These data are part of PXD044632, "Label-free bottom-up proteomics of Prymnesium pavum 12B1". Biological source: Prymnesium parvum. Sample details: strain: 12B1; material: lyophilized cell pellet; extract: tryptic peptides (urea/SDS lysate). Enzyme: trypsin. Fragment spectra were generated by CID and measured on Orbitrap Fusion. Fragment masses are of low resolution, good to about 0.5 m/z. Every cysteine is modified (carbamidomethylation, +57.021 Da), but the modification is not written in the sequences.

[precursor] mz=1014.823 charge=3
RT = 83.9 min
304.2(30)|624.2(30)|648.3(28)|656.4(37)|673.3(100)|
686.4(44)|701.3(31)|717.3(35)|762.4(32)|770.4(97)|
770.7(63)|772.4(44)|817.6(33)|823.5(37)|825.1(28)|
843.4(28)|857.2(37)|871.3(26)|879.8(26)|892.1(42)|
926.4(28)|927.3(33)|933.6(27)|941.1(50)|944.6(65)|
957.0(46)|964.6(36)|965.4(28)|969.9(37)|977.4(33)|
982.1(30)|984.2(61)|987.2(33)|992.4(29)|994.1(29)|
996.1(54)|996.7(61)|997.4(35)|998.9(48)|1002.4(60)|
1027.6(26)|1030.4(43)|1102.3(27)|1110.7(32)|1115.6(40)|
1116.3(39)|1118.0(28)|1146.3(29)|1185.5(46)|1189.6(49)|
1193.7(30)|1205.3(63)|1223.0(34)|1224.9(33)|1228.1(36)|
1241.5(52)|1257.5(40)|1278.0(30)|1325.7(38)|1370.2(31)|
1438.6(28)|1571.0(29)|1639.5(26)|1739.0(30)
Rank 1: AEISGAPAPVGKDEGMEVDASSATVGQLAER
Match confidence: strong, 90%
Mods: none; Calculated mass: 3041.4612 Da; Share of listed intensity explained: 23%; Cleavages seen: 10 of 30; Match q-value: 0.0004; Measured neutral mass: 3041.447 Da; Order not fixed by the main ion series: A1-A6, P7-D13, E14-E17, A20-S22, A23-T24, G26-Q27, L28-A29, E30-R31
Peak identities: y6 at 673.3, y9 at 944.6, y12 at 1189.6, b25^2 at 1185.5, y7 at 772.4, y25^2 at 1257.5, b19^2 at 927.3, b29^2 at 1370.2, y2 at 304.2, b13 at 1193.7, b27^2 at 1278.0, b18 at 1739.0, y9-H2O at 926.4, b17 at 1639.5